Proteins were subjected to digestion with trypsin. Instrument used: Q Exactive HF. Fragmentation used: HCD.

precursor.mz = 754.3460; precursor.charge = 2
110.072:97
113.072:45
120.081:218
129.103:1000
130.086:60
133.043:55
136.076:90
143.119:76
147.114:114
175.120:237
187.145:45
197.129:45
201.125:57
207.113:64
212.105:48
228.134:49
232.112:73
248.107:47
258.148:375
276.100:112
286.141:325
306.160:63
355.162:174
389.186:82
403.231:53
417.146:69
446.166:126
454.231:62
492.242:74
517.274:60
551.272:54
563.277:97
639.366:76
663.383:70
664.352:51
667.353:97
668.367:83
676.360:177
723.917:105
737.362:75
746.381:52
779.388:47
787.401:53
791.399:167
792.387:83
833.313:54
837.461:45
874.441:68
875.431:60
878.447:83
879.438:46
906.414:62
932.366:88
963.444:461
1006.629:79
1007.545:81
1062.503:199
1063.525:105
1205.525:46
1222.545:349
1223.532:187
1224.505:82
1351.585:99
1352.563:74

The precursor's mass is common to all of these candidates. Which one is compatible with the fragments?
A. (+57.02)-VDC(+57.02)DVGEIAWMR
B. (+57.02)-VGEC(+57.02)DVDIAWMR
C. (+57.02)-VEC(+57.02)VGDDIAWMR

Candidate C: (+57.02)-VEC(+57.02)VGDDIAWMR. The b and y ion matches total 6 for A, 7 for B and 13 for C.

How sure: 0.85
Labelled peaks: a1 at 129.103 | y8 at 963.444 | a2 at 258.148 | y10 at 1222.545 | b2 at 286.141 | y1 at 175.120 | y9 at 1062.503 | y5 at 676.360 | y6 at 791.399 | b3 at 446.166 | y11 at 1351.585 | y4 at 563.277 | y3 at 492.242 | y2 at 306.160 | y7 at 906.414 | imm C(cam) at 133.043 | y10-17 at 1205.525